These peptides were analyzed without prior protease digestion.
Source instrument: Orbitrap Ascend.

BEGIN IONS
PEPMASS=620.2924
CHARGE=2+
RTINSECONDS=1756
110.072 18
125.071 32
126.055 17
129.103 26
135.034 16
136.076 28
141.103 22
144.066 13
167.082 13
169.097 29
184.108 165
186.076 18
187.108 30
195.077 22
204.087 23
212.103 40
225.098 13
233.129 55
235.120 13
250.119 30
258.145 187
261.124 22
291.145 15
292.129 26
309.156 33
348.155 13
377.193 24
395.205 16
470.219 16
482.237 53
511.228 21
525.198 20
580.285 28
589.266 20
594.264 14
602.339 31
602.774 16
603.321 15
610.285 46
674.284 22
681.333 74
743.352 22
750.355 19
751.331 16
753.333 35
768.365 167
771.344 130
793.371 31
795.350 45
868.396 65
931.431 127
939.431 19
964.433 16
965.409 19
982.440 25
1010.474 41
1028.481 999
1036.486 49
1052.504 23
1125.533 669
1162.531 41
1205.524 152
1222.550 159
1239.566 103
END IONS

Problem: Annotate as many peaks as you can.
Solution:
1028.481 → y10
1125.533 → y11
258.145 → y3
768.365 → y8
184.108 → a2
931.431 → y9
681.333 → y7
233.129 → internal PY-CO
482.237 → y5
1010.474 → y10-H2O
212.103 → b2
309.156 → b3
169.097 → internal PA
136.076 → imm. Y
292.129 → b3-NH3
982.440 → b9
377.193 → y4-H2O
195.077 → b2-NH3
261.124 → internal PY
141.103 → internal PA-CO
965.409 → b9-NH3
750.355 → y8-H2O
110.072 → imm. H
395.205 → y4
964.433 → b9-H2O
291.145 → b3-H2O
225.098 → internal SH
235.120 → internal HP
348.155 → internal PYS

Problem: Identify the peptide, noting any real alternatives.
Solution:
* NPPYSAQSHPAA	very strong, 99%

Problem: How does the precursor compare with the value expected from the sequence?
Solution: Error in ppm: +1.8 (calculated m/z 620.2913).

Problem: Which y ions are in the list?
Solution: y3, y4, y5, y7, y8, y9, y10 and y11.